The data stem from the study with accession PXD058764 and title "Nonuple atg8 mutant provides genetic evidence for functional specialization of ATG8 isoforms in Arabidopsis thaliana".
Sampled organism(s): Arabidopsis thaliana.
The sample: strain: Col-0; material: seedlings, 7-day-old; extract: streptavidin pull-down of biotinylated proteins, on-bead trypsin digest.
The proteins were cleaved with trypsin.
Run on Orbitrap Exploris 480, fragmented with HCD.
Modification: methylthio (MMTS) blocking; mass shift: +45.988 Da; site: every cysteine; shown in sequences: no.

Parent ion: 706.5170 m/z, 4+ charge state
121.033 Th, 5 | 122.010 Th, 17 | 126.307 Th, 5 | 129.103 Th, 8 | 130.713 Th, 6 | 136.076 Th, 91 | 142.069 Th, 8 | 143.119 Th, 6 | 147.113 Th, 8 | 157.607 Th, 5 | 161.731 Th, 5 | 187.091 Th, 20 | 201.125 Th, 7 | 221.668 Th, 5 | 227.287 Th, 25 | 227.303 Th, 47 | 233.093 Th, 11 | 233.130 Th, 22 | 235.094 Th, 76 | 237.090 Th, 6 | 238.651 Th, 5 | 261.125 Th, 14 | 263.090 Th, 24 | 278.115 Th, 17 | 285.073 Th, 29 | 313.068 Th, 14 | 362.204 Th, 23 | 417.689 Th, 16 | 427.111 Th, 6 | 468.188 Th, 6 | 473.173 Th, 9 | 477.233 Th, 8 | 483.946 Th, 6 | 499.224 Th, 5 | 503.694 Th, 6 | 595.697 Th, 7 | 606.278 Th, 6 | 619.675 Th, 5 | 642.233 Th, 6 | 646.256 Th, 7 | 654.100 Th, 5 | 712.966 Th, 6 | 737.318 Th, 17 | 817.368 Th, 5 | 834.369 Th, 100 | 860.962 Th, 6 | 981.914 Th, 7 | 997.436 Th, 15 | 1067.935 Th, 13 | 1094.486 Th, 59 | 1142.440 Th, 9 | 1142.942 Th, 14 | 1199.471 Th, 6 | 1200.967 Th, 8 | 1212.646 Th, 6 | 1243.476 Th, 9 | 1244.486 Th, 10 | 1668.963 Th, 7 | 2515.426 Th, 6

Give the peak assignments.
147.113,y1+ +K
362.204,y4+ +GGT
477.233,y5+ +D
606.278,y6+ +E
737.318,y7+ +M
834.369,y8+ +P
417.689,y8++
997.436,y9+ +Y
499.224,y9++
1094.486,y10+ +P
1243.476,y11+ +C
981.914,y18++
1067.935,y20++ +GD
1142.440,y21++ +C
1199.471,y22++ +N
263.090,b2+ +LC
129.103,y1-H2O+
235.094,a2+
201.125,internal SL
233.130,internal PY-CO
261.125,internal PY
278.115,internal YN
285.073,internal CY-CO
313.068,internal CY
427.111,internal CYN
473.173,internal PMED
136.076,imm. Y
1142.942,y21++ iso1
1244.486,y11+ iso1

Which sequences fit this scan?
LCYNCGDTGHSLSHCPYPMEDGGTK
Estimated probability: 99%

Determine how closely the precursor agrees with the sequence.
Calculation gives m/z 706.5172, hence an error of -0.2 ppm.

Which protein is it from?
CCHC-type domain-containing protein (At5g52380, A0A178UL73), residues 126 to 150 (not unique: other genes encoding it, 1).